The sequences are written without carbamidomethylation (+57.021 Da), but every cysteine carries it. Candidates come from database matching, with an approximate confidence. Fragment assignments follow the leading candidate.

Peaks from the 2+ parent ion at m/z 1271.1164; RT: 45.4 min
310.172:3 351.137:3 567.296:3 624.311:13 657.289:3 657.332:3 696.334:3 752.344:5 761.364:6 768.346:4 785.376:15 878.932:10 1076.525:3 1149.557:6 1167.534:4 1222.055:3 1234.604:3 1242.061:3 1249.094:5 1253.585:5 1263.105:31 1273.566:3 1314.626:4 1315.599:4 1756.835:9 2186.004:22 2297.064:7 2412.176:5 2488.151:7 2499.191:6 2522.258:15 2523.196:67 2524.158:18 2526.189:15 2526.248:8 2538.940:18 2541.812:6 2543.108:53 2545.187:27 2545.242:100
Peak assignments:
567.296 y5
624.311 y6
761.364 y7
1167.534 y11
1314.626 y12
1756.835 y16
878.932 y16^2
2186.004 y20
2412.176 y22
785.376 b7
1149.557 y11-H2O
768.346 b7-NH3
Call: ELINSNNPPFTFGSVYHGGTYAR, 0.90
Mods: none; Precursor mass error: +3.9 ppm; Intensity explained: 19%; Bonds covered: 8 of 22; Order not shown by the fragments: N4-N7, P8-T11, G13-Y16, G19-R23

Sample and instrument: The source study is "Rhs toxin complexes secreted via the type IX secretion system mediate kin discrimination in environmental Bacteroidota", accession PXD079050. The sample was obtained from Chryseobacterium nematophagum. Conditions of this sample: material: culture supernatant (secreted proteins); time: overnight culture; extract: TCA precipitation. The protease here was trypsin. MS/MS acquired on timsTOF HT.